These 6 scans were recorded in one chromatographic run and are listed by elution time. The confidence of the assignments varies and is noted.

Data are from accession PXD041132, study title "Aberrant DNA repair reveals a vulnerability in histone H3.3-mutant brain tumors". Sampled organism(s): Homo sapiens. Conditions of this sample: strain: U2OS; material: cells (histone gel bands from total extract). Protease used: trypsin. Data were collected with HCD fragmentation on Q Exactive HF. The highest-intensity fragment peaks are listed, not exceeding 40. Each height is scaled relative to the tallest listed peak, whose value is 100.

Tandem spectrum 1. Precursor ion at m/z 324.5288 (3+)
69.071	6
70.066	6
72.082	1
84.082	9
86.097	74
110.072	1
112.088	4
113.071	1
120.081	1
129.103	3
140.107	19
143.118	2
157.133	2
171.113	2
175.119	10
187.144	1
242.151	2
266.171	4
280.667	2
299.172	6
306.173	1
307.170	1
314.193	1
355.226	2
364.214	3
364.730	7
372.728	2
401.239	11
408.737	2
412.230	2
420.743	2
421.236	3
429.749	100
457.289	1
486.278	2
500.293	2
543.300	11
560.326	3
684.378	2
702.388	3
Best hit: IGGK[Propionyl]GTARR (good)
Chemical formula: C40H74N16O12
Theoretical neutral mass: 970.5672 Da
Precursor error: -2.7 ppm
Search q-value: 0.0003
Peaks accounted for: [(175.119, "y1"), (560.326, "y5"), (280.667, "y5 2+"), (372.728, "y6 2+"), (401.239, "y7 2+"), (429.749, "y8 2+"), (171.113, "b2"), (314.193, "y2-NH3"), (486.278, "y4-NH3"), (543.300, "y5-NH3"), (364.214, "y6-NH3 2+"), (420.743, "y8-H2O 2+"), (421.236, "y8-NH3 2+"), (143.118, "a2"), (242.151, "internal-GK[Propionyl]"), (299.172, "internal-GGK[Propionyl]"), (86.097, "immonium L/I"), (112.088, "immonium R-NH3")]

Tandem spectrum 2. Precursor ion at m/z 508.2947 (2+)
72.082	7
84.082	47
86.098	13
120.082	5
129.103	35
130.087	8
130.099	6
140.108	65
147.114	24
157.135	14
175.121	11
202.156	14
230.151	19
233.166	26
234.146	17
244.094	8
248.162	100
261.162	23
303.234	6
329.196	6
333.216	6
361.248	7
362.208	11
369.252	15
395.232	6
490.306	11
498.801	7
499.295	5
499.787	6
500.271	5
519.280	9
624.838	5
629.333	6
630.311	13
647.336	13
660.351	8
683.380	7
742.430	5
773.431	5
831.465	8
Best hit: K[Propionyl]K[Propionyl]QGEVSK (good)
Chemical formula: C44H78N12O15
Theoretical neutral mass: 1014.5710 Da
Precursor error: +3.8 ppm
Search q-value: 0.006
Peaks accounted for: [(147.114, "y1"), (234.146, "y2"), (333.216, "y3"), (519.280, "y5"), (647.336, "y6"), (831.465, "y7"), (369.252, "b2"), (683.380, "b5"), (129.103, "y1-H2O"), (130.087, "y1-NH3"), (629.333, "y6-H2O"), (630.311, "y6-NH3"), (157.135, "a1"), (499.295, "prec-H2O 2+"), (499.787, "prec-NH3 2+"), (72.082, "immonium V"), (84.082, "immonium K-NH3")]

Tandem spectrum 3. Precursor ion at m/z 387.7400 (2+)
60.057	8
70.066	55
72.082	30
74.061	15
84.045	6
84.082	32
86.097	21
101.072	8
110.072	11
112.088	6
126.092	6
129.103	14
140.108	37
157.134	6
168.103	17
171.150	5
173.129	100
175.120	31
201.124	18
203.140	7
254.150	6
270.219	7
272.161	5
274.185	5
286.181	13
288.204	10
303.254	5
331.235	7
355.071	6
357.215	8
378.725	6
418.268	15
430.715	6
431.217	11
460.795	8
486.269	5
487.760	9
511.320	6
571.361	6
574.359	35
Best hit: TVGVSK[Propionyl]K (tentative); TVGVSKK[Propionyl] (speculative)
The site of the modification is ambiguous.
Peaks accounted for for the leading candidate: [(331.235, "y2"), (418.268, "y3"), (574.359, "y5"), (201.124, "b2"), (357.215, "b4"), (129.103, "y1-H2O"), (74.061, "a1"), (173.129, "a2"), (72.082, "immonium V"), (84.082, "immonium K-NH3")]

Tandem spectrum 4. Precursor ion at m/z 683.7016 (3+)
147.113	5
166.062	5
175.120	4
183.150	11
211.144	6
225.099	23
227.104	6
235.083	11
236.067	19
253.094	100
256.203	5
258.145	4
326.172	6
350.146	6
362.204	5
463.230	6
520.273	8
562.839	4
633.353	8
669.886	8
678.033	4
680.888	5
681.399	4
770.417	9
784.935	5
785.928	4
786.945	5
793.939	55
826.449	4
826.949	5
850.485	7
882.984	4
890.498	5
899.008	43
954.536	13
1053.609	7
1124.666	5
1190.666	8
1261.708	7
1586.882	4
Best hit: DHPLPEVAHVK[Propionyl]HLSASQK (good)
Chemical formula: C91H145N27O27
Theoretical neutral mass: 2048.0803 Da
Precursor error: +1.3 ppm
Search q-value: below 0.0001
Peaks accounted for: [(147.113, "y1"), (362.204, "y3"), (520.273, "y5"), (633.353, "y6"), (770.417, "y7"), (954.536, "y8"), (1053.609, "y9"), (1190.666, "y10"), (1261.708, "y11"), (680.888, "y12 2+"), (1586.882, "y14"), (793.939, "y14 2+"), (850.485, "y15 2+"), (899.008, "y16 2+"), (253.094, "b2"), (350.146, "b3"), (463.230, "b4"), (258.145, "y2-NH3"), (784.935, "y14-H2O 2+"), (890.498, "y16-NH3 2+"), (235.083, "b2-H2O"), (225.099, "a2"), (678.033, "prec-NH3 3+"), (183.150, "internal-PL-CO"), (211.144, "internal-PL"), (227.104, "internal-PE"), (326.172, "internal-PEV")]

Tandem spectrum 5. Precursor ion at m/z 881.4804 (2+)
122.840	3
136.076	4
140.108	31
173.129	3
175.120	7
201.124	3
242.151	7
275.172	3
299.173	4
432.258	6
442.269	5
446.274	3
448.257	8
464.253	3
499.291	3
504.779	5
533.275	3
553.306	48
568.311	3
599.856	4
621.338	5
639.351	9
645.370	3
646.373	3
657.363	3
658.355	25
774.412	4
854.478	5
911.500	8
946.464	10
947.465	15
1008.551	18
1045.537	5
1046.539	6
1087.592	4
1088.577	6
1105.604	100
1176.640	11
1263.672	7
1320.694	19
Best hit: SLGK[Propionyl]GSAPPGPVPEGSIR (good)
Chemical formula: C77H128N22O25
Theoretical neutral mass: 1760.9421 Da
Precursor error: +2.4 ppm
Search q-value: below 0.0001
Peaks accounted for: [(175.120, "y1"), (432.258, "y4"), (658.355, "y6"), (854.478, "y8"), (911.500, "y9"), (1008.551, "y10"), (504.779, "y10 2+"), (1105.604, "y11"), (553.306, "y11 2+"), (1176.640, "y12"), (1263.672, "y13"), (1320.694, "y14"), (201.124, "b2"), (442.269, "b4"), (499.291, "b5"), (657.363, "b7"), (1088.577, "y11-NH3"), (568.311, "b6-H2O"), (639.351, "b7-H2O"), (1087.592, "b12-NH3"), (173.129, "a2"), (242.151, "internal-GK[Propionyl]"), (299.173, "internal-GK[Propionyl]G"), (448.257, "internal-PPGPV")]

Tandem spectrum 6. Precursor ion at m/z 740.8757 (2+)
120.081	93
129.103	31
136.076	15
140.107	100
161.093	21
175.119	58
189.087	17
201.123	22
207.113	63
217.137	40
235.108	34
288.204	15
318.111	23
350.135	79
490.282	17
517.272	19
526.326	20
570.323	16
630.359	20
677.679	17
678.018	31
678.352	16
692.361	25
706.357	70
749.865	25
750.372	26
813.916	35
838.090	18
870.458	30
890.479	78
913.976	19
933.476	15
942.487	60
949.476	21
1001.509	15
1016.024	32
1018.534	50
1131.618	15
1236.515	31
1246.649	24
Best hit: SFDLQK[Propionyl]SEAMLR (good)
Chemical formula: C64H105N17O21S
Theoretical neutral mass: 1479.7392 Da
Precursor error: -1.6 ppm
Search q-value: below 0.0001
Peaks accounted for: [(175.119, "y1"), (288.204, "y2"), (490.282, "y4"), (706.357, "y6"), (890.479, "y7"), (1018.534, "y8"), (1131.618, "y9"), (1246.649, "y10"), (235.108, "b2"), (350.135, "b3"), (1001.509, "y8-NH3"), (207.113, "a2"), (120.081, "immonium F")]